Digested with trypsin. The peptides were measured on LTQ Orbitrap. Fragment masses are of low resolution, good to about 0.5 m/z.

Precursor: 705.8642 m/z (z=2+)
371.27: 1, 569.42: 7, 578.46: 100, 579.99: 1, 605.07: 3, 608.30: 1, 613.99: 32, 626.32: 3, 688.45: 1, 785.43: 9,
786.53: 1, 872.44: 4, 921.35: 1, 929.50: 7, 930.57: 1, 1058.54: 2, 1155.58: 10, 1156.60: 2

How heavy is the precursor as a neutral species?
A neutral mass of 1409.714 Da follows from (m/z − 1.00728) × 2.

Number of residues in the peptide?
Number of residues: 14.

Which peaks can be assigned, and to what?
569.42 -> y11-H2O 2+; 578.46 -> y11 2+; 605.07 -> y12-H2O 2+; 608.30 -> b7-H2O; 613.99 -> y12 2+; 626.32 -> b7; 688.45 -> y6; 785.43 -> y7; 786.53 -> y7 iso1; 872.44 -> y8; 929.50 -> y9; 930.57 -> y9 iso1; 1058.54 -> y10; 1155.58 -> y11; 1156.60 -> y11 iso1

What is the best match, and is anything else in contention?
ALAPEGSPEEAALR
Confidence: 0.99

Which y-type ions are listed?
y6, y7, y8, y9, y10, y11 and y12.